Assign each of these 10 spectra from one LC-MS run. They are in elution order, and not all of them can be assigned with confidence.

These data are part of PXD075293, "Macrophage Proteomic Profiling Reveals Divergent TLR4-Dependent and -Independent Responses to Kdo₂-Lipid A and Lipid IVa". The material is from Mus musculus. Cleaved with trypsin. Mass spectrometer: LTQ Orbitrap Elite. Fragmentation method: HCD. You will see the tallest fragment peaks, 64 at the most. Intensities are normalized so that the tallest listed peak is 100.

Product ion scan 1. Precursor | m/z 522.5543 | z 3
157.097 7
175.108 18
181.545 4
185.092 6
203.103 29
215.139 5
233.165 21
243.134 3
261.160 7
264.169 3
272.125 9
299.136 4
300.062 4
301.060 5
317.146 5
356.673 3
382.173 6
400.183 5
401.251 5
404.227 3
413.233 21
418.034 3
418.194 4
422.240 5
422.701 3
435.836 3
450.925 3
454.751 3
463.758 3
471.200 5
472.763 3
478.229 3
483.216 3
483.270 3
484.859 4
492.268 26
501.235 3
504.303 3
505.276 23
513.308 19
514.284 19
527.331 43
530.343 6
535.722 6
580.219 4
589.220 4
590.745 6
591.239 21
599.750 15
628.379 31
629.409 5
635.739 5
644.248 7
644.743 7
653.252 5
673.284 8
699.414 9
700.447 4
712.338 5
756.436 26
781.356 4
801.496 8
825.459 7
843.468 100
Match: none found

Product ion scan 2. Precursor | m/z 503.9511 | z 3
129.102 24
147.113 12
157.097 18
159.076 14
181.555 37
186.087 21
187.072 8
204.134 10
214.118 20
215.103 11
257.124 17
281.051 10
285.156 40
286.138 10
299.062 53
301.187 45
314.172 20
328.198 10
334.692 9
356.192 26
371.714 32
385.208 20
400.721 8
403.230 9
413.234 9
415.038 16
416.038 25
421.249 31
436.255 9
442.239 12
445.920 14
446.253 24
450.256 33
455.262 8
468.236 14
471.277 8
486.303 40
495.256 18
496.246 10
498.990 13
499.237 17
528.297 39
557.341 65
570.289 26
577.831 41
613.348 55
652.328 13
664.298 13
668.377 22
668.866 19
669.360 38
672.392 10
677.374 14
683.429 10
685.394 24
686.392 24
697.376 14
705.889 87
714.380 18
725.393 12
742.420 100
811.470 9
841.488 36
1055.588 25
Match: VGQAVDVVGQAGKPK[Carbamidomethyl] 0.35; or VGQAVDVVGQAGK[Carbamidomethyl]PK 0.10
The doubt is over which residue is modified.
Ion assignments, taking the likeliest candidate:
  129.102 a2
  157.097 b2
  186.087 internal GQ
  204.134 y1
  215.103 internal VD
  257.124 internal GQA
  285.156 b3
  286.138 internal AVD
  301.187 y2
  314.172 internal VDV
  328.198 a4
  334.692 y6-17^2
  356.192 b4
  371.714 y7^2
  385.208 internal AVDV
  421.249 y8^2
  455.262 b5
  486.303 y4
  528.297 y10^2
  557.341 y5
  570.289 b6
  577.831 y11^2
  613.348 y12^2
  652.328 b7-17
  668.377 y6-17
  668.866 y13-17^2
  669.360 b7
  677.374 y13^2
  685.394 y6
  697.376 y14-17^2
  705.889 y14^2
  725.393 y7-17
  742.420 y7
  841.488 y8
  1055.588 y10

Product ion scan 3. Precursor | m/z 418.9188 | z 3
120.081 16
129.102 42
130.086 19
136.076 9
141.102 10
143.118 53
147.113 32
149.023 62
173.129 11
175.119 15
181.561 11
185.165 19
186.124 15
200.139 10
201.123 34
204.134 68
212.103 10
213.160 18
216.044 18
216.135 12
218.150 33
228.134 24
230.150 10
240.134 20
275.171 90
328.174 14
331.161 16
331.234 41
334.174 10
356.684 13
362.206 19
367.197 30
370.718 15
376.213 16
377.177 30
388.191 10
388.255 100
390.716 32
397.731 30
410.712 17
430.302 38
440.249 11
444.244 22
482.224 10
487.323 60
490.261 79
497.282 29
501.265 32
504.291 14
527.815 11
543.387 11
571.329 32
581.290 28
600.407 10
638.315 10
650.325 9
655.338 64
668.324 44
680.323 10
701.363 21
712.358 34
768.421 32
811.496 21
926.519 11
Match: no reliable match

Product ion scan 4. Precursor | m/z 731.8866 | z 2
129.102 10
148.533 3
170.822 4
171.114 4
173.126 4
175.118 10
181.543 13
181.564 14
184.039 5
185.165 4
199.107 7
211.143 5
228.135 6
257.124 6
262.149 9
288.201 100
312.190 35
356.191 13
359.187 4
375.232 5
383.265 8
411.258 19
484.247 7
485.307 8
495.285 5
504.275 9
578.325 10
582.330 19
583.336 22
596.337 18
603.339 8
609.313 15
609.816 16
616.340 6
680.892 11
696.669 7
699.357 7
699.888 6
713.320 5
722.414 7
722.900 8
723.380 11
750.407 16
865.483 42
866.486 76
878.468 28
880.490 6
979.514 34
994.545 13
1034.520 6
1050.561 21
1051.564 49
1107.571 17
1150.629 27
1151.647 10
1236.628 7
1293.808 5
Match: INQQTGAFVEISR 0.99
Taxon: Mus musculus | Specificity: one end was not made by the enzyme | Order not shown by the fragments: I1-N2, G6-A7
Ion assignments:
  175.118 y1
  228.135 b2
  262.149 y2
  356.191 b3
  375.232 y3
  484.247 b4
  504.275 y4
  603.339 y5
  609.313 y11-18^2
  609.816 y11-18^2+i
  750.407 y6
  878.468 y8
  979.514 y9
  1107.571 y10

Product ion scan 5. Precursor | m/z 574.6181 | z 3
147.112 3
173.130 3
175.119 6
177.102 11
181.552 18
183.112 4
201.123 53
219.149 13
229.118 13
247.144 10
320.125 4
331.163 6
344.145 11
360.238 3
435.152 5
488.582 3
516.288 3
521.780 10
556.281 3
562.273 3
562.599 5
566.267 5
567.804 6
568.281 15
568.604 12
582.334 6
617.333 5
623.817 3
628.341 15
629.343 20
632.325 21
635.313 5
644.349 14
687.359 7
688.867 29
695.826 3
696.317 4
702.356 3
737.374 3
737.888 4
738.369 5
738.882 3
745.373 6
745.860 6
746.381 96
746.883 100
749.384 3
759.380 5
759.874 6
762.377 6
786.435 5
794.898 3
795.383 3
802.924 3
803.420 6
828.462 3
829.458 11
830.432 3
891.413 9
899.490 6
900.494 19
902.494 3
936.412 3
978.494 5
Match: [Carbamidomethyl]-FDDPKFEVIDKPQS 0.40
Ion assignments:
  177.102 a1
  320.125 b2
  331.163 y3
  435.152 b3
  556.281 y5-18
  566.267 b9-17^2
  644.349 y11^2
  759.380 y13^2
  786.435 y7
  936.412 b7

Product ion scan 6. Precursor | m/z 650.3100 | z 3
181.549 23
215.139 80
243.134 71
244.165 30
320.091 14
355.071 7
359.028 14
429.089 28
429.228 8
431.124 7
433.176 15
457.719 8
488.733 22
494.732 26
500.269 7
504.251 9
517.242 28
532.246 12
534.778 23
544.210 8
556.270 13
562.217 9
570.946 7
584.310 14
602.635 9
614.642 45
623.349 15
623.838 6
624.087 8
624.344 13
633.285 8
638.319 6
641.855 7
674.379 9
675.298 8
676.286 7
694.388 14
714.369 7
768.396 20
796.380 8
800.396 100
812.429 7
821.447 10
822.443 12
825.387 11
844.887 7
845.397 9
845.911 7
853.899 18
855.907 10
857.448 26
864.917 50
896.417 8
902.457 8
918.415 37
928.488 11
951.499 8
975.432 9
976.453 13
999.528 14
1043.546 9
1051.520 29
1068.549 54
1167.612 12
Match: IEGDM[Dioxidation]IVC[Carbamidomethyl]AAYAHELPK 0.85
Taxon: Mus musculus | Order not shown by the fragments: D4-C8, H13-L15, P16-K17
Ion assignments:
  215.139 a2
  243.134 b2
  244.165 y2
  429.228 y7^2
  500.269 y9^2
  623.349 y5
  694.388 y6
  825.387 y14^2
  844.887 y15-18^2
  853.899 y15^2
  857.448 y7
  918.415 y16^2
  928.488 y8
  999.528 y9

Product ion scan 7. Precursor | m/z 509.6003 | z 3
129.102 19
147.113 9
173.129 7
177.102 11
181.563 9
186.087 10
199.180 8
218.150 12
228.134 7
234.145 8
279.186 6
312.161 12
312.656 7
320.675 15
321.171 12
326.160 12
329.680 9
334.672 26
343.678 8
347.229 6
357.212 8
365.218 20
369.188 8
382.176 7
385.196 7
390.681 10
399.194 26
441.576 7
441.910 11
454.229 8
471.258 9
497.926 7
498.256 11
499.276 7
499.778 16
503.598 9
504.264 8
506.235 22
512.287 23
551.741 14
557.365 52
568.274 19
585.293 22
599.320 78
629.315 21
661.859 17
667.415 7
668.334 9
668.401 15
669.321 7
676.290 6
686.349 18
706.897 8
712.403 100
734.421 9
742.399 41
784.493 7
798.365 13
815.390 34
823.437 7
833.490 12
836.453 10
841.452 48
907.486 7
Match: KLDNNTELSFFAK 0.99
Taxon: Mus musculus | Specificity: one end was not made by the enzyme | Order not shown by the fragments: K1-D3
Ion assignments:
  129.102 y1-18
  147.113 y1
  218.150 y2
  334.672 b6-18^2
  343.678 b6^2
  357.212 b3
  365.218 y3
  382.176 internal SFF
  399.194 b7-18^2
  454.229 b4-17
  471.258 b4
  503.598 parent-18^3
  512.287 y4
  568.274 b5-17
  585.293 b5
  599.320 y5
  668.334 b6-18
  669.321 b6-17
  686.349 b6
  712.403 y6
  798.365 b7-17
  815.390 b7
  823.437 y7-18
  841.452 y7

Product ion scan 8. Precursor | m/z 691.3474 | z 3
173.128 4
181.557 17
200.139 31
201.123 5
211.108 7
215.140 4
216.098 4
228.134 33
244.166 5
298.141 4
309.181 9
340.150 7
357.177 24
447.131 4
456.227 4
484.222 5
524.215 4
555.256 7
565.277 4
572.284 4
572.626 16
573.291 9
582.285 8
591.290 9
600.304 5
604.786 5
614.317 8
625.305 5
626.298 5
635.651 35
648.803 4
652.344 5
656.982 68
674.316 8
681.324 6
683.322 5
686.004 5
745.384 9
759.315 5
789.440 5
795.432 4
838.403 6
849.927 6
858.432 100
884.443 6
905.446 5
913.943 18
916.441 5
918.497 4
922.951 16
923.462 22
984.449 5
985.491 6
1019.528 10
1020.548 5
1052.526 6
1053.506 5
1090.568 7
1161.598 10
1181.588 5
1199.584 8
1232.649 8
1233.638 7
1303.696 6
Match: NLEPEWAAAATEVK[Carbamidomethyl]EQTK 0.45; or NLEPEWAAAATEVKE[Carbamidomethyl]QTK 0.20
The doubt is over which residue is modified.
Ion assignments, taking the likeliest candidate:
  200.139 a2
  211.108 b2-17
  228.134 b2
  340.150 b3-17
  357.177 b3
  555.256 internal PEWAA
  572.626 y15^3
  652.344 y12^2
  745.384 y13^2
  789.440 y6
  849.927 y15-17^2
  858.432 y15^2
  913.943 y16-18^2
  918.497 y7
  922.951 y16^2
  1019.528 y8
  1053.506 b10
  1090.568 y9
  1161.598 y10
  1232.649 y11
  1303.696 y12

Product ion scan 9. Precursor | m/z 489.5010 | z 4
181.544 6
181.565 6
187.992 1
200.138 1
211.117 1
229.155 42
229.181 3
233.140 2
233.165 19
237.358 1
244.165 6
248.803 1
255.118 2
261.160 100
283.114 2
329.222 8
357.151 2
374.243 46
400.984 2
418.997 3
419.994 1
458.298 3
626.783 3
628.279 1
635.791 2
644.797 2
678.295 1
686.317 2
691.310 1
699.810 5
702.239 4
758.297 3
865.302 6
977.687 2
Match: unknown

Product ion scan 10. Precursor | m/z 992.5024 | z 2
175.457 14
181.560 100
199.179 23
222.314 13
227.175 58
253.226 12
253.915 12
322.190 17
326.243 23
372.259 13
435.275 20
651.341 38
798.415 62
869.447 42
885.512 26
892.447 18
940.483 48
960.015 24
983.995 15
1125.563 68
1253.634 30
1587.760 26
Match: IIVADAM[Oxidation]QGQAAFSELFR selected as M+1 0.99
Taxon: Mus musculus | Order not shown by the fragments: A4-M7, G9-Q10, S14-E15, F17-R18
Ion assignments:
  199.179 a2
  227.175 b2
  322.190 y2
  326.243 b3
  435.275 y3
  651.341 y5
  798.415 y6
  869.447 y7
  940.483 y8
  1125.563 y10
  1253.634 y11